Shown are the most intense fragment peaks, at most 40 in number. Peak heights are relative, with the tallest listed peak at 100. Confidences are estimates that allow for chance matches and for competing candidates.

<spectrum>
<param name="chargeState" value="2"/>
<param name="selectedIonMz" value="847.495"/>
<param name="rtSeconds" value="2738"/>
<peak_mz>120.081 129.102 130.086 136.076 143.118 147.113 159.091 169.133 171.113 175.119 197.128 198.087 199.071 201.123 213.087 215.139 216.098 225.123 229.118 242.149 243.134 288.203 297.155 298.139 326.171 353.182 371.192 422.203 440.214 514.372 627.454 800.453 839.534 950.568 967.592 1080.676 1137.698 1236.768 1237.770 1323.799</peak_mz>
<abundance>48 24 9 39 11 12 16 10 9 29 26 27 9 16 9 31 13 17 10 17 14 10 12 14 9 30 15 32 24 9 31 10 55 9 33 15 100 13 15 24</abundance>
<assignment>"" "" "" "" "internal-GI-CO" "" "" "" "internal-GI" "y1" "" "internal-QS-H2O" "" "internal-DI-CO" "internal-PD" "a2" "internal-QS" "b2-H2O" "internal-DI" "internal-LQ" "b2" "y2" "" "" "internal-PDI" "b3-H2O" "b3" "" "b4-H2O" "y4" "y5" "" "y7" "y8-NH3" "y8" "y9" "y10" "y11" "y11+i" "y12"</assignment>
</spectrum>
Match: ELQSVGIQPDILILR (prob. 0.99)
Mods: none; Elemental formula: C76H132N20O23; Explained intensity: 70%; Cleavages seen: 11 of 14; Measured neutral mass: 1692.975 Da; Order not fixed by the main ion series: E1-L2, P9-D10

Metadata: Proteins were subjected to digestion with trypsin. The mass spectrometer used was Q Exactive, with HCD as the fragmentation method.